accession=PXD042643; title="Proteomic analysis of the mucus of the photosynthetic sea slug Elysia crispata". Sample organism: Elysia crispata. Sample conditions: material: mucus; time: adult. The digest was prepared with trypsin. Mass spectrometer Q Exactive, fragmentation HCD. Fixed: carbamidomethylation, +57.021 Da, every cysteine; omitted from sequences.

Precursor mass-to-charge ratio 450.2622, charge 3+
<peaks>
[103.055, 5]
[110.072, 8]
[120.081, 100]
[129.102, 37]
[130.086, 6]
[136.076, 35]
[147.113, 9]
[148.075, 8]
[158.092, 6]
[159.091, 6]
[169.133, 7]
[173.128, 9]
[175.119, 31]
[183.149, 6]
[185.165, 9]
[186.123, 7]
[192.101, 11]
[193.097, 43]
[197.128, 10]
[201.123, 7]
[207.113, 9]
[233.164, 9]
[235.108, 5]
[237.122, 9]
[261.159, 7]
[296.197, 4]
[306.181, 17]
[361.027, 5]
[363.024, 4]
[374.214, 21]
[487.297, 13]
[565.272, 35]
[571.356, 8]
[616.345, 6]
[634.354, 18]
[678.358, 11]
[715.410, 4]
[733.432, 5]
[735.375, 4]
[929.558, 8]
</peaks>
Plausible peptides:
1) FSGKPVVFIAQR (0.99)
Modified residues: none | Calculated monoisotopic mass: 1347.7663 Da | Precursor mass error: -1.1 ppm | Matched intensity: 45% | Backbone bonds with an ion: 7 of 11 | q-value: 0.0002 | Observed mass: 1347.765 Da | Order not shown by the fragments: F1-S2, G3-K4, P5-V6, A10-Q11
Labelled peaks:
<peaks>
[103.055, 5] [?]
[110.072, 8] [?]
[120.081, 100] [imm(F)]
[129.102, 37] [?]
[130.086, 6] [?]
[136.076, 35] [?]
[147.113, 9] [?]
[148.075, 8] [?]
[158.092, 6] [y1-NH3]
[159.091, 6] [?]
[169.133, 7] [PV-CO internal]
[173.128, 9] [?]
[175.119, 31] [y1]
[183.149, 6] [?]
[185.165, 9] [?]
[186.123, 7] [GK internal]
[192.101, 11] [?]
[193.097, 43] [?]
[197.128, 10] [PV internal]
[201.123, 7] [?]
[207.113, 9] [a2]
[233.164, 9] [FI-CO internal]
[235.108, 5] [b2]
[237.122, 9] [?]
[261.159, 7] [FI internal]
[296.197, 4] [PVV internal]
[306.181, 17] [?]
[361.027, 5] [?]
[363.024, 4] [?]
[374.214, 21] [y3]
[487.297, 13] [y4]
[565.272, 35] [?]
[571.356, 8] [?]
[616.345, 6] [b6]
[634.354, 18] [?]
[678.358, 11] [?]
[715.410, 4] [b7]
[733.432, 5] [y6]
[735.375, 4] [?]
[929.558, 8] [y8]
</peaks>